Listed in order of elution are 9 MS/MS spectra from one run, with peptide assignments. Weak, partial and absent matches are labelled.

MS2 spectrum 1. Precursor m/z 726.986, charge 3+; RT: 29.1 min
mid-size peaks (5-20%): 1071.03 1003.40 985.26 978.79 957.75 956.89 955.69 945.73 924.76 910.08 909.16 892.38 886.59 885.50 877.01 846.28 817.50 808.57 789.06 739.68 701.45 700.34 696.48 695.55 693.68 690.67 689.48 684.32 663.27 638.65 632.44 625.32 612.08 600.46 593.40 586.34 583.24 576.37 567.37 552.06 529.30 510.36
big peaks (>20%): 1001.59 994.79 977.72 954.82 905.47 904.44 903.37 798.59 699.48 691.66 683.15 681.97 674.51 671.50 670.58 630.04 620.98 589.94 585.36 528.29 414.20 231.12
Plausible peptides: no reliable match
Observed mass: 2177.936 Da

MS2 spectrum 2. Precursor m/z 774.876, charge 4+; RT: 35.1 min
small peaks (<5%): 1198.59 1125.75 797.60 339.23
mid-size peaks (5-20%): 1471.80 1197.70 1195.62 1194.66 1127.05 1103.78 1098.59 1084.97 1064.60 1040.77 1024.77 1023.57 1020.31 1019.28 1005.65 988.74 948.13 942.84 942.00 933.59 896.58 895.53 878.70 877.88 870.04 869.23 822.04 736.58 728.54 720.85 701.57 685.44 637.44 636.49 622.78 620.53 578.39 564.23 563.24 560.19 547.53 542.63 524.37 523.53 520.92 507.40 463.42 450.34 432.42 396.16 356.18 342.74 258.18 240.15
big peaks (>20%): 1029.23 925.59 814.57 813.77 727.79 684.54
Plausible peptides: {"QKVGQLEEQC(+71.04)QEPC(+57.02)QDTVKIHDVTGR": "90%"}
Modified residues: propionamide on C10 and carbamidomethylation on C14 | Calculated mass: 3095.4764 Da | Explained intensity: 56% | Bonds covered: 10 of 25 | Observed mass: 3095.475 Da
Assigned peaks: 432.42 is y_4, 547.53 is y_5, 684.54 is y_6, 342.74 is y_6++, 797.60 is y_7, 925.59 is y_8, 463.42 is y_8++, 1125.75 is y_10, 813.77 is y_14++, 877.88 is y_15++, 1029.23 is y_17++, 356.18 is b_3, 1040.77 is b_9, 520.92 is b_9++, 1471.80 is b_12, 736.58 is b_12++, 869.23 is y_15-H2O++, 1020.31 is y_17-H2O++, 523.53 is b_5-H2O, 524.37 is b_5-NH3, 636.49 is b_6-H2O, 637.44 is b_6-NH3, 1023.57 is b_9-NH3, 1197.70 is b_10-NH3, 895.53 is b_8-NH3 or y_22+++, 685.44 is y_6 M+1, 1198.59 is b_10-NH3 M+1

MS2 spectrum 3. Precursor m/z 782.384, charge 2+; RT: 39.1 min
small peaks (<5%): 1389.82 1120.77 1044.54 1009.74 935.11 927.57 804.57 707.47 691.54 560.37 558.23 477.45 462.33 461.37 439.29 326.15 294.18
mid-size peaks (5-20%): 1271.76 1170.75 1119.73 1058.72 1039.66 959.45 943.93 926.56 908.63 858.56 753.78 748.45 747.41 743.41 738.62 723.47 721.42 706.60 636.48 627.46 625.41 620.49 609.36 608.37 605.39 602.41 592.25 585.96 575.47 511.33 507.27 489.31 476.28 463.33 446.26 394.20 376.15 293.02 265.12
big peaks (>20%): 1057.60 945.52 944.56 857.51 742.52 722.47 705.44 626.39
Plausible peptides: {"YETLISN(+0.98)HESTIR": "95%"}
Modified residues: deamidation on N7 | Calculated mass: 1562.7577 Da | Explained intensity: 52% | Bonds covered: 9 of 12 | Observed mass: 1562.753 Da
Assigned peaks: 476.28 is y_4, 605.39 is y_5, 742.52 is y_6, 857.51 is y_7, 944.56 is y_8, 1057.60 is y_9, 1170.75 is y_10, 585.96 is y_10++, 1271.76 is y_11, 636.48 is y_11++, 394.20 is b_3, 507.27 is b_4, 620.49 is b_5, 707.47 is b_6, 959.45 is b_8, 1389.82 is b_12, 926.56 is y_8-H2O, 1039.66 is y_9-H2O, 376.15 is b_3-H2O, 489.31 is b_4-H2O, 602.41 is b_5-H2O, 804.57 is b_7-H2O, 265.12 is a_2, 477.45 is y_4 M+1, 743.41 is y_6 M+1, 858.56 is y_7 M+1, 945.52 is y_8 M+1, 1058.72 is y_9 M+1

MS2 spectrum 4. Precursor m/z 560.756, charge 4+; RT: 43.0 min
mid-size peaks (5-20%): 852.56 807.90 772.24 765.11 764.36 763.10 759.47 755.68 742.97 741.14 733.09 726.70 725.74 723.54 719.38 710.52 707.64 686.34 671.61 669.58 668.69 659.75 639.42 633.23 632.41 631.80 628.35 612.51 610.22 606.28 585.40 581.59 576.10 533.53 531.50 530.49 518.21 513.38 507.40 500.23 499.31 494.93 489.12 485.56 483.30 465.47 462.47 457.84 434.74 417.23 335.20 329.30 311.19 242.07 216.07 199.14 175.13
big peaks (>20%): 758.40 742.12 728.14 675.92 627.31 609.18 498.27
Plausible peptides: unknown
Observed mass: 2238.995 Da

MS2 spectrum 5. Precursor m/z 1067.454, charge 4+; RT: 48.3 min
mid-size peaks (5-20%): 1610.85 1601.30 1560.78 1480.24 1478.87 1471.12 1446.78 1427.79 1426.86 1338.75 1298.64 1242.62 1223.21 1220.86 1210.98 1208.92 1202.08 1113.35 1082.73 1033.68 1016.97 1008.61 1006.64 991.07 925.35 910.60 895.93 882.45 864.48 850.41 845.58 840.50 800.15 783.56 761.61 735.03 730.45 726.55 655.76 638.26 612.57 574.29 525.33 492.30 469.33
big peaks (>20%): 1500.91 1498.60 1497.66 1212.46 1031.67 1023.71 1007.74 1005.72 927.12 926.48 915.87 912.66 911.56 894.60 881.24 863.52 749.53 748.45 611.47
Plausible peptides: {"TVTNAEGHTETTKEVVKSEDGSDC(+57.02)GDADFDWDHTFSTR with a sodium ion in place of a proton (+21.982 Da) (unlocalised)": "40%"}
Observed mass: 4265.787 Da
Assigned peaks: 611.47 is y_5, 748.45 is y_6, 863.52 is y_7, 525.33 is y_8++, 1497.66 is y_12, 926.48 is y_15++, 1113.35 is y_19++, 911.56 is b_9, 1242.62 is b_12, 800.15 is b_15++, 1208.92 is b_23++, 1478.87 is b_28++, 492.30 is y_4-H2O, 730.45 is y_6-H2O, 469.33 is b_5-H2O, 612.57 is y_5 M+1, 749.53 is y_6 M+1, 864.48 is y_7 M+1, 912.66 is b_9 M+1, 1498.60 is y_12 M+1

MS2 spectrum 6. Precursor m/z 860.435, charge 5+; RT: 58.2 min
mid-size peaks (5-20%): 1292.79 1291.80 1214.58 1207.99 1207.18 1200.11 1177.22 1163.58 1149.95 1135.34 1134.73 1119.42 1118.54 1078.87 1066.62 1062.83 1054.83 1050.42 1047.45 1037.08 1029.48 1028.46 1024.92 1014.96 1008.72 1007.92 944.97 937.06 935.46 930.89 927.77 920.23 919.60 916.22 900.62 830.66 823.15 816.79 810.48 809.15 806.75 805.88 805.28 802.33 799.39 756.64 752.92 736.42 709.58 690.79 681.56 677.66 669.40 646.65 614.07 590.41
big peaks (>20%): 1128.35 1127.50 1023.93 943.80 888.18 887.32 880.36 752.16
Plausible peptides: no confident match
Observed mass: 4297.139 Da

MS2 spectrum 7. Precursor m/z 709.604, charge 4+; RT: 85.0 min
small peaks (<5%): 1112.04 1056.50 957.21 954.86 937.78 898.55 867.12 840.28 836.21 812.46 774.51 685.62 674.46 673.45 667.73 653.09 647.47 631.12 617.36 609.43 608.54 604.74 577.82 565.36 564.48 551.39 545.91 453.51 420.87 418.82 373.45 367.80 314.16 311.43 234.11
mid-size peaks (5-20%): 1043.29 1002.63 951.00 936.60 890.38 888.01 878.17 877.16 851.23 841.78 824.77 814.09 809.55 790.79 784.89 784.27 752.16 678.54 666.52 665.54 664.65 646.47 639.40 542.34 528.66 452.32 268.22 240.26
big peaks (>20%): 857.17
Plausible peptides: {"APVPTGEVYFADSFDRGTLSGWILSK with a sodium ion in place of a proton (+21.982 Da) (unlocalised)": "90%"}
Observed mass: 2834.387 Da
Assigned peaks: 646.47 is y_5, 784.27 is y_14++, 841.78 is y_15++, 877.16 is y_16++, 857.17 is y_23+++, 268.22 is b_3, 674.46 is b_7, 936.60 is b_9, 888.01 is b_16++, 784.89 is y_21-H2O+++, 240.26 is a_3, 851.23 is y_23-H2O+++ or y_23-NH3+++, 937.78 is b_9 M+1

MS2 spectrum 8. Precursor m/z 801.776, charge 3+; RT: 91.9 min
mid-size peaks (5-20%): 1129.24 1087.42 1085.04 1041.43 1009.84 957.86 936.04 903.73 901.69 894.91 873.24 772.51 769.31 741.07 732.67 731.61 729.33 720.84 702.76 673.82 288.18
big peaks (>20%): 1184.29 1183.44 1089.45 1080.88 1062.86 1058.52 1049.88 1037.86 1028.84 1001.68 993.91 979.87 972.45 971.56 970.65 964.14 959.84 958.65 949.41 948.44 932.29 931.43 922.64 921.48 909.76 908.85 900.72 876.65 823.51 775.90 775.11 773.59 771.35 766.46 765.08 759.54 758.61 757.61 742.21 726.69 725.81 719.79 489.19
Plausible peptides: {"LLDSLPEDTRLILLNAVALSAK plus a calcium ion in place of two protons (+37.947 Da), site not determined": "90%"}
Observed mass: 2402.306 Da
Assigned peaks: 489.19 is y_5, 773.59 is y_8, 742.21 is y_14++, 1089.45 is y_20++, 726.69 is y_20+++, 921.48 is b_8, 702.76 is b_12++, 759.54 is b_13++, 873.24 is b_15++, 908.85 is b_16++, 993.91 is b_18++, 1129.24 is b_21++, 288.18 is y_3-NH3, 922.64 is b_8 M+1

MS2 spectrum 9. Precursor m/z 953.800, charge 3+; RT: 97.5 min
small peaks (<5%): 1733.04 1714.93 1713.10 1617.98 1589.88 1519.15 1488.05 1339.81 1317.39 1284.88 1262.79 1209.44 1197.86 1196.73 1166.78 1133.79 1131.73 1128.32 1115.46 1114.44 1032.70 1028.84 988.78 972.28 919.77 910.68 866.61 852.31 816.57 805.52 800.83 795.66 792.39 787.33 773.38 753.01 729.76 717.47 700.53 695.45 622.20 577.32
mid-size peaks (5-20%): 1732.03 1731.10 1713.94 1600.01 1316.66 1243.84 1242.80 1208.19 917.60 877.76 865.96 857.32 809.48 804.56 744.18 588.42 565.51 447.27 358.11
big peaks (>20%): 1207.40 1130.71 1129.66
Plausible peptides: unknown
Observed mass: 2858.378 Da

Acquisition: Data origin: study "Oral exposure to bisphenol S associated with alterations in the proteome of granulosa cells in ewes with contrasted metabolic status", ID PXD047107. Material from Ovis aries was analysed. Conditions of this sample: strain: Ile-de-France; material: granulosa cells from preovulatory follicles; fraction: gel band 1. Cleavage enzyme: trypsin. The instrument used was LTQ Orbitrap Velos. Fragment tolerance: 0.5 m/z.